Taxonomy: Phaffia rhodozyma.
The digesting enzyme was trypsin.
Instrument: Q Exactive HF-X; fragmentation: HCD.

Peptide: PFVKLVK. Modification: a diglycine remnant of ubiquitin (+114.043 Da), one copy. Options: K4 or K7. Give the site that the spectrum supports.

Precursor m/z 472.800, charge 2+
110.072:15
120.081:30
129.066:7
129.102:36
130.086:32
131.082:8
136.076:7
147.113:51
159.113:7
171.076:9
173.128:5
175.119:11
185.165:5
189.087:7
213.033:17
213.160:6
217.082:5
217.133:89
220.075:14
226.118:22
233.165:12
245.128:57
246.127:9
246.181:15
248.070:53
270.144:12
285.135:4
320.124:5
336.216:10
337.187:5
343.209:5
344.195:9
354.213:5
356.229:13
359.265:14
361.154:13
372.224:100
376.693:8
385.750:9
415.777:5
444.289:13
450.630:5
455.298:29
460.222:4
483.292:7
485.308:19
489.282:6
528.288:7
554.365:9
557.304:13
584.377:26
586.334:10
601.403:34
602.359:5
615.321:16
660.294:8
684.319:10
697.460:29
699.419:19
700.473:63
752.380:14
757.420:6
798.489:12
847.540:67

Answer: K4 (PFVK(+114.04)LVK). The modification must be on K4, not on K7, to fit y1 at 147.113, y2 at 246.181 and b5 at 699.419.

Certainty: firm
Peak identities:
- F immonium, 120.081
- y1-H2O, 129.102
- y1-NH3, 130.086
- y1, 147.113
- int LV-CO, 185.165
- int LV, 213.160
- a2, 217.133
- b2, 245.128
- y2, 246.181
- b3, 344.195
- int K(+114.04)L, 356.229
- y3, 359.265
- int VK(+114.04)L, 455.298
- int FVK(+114.04), 489.282
- int VK(+114.04)LV, 554.365
- y4-NH3, 584.377
- b4, 586.334
- y4, 601.403
- b5, 699.419
- y5, 700.473
- b6, 798.489
- y6, 847.540
Likely also present: SC(+57.02)IVLPQK (2+, m/z 472.77): b2 248.070, b3 361.154, y3 372.224, b4 460.222, y4 485.308, y6 697.460